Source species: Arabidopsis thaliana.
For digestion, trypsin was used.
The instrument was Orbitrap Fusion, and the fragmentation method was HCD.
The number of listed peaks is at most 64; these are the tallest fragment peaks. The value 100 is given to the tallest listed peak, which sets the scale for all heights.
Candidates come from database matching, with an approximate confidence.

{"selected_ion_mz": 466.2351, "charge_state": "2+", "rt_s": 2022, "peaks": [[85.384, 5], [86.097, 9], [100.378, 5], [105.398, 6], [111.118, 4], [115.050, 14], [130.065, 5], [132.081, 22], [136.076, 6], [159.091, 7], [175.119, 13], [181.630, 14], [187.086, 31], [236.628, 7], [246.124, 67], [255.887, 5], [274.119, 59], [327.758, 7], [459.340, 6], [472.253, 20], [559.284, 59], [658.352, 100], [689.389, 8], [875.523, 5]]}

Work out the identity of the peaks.
159.091 (Imm-W); 175.119 (y1); 236.628 (y4^2+); 246.124 (a2); 274.119 (b2); 472.253 (y4); 559.284 (y5); 658.352 (y6)

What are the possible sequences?
SWVSPAER - probable

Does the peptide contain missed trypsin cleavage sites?
Missed sites: 0.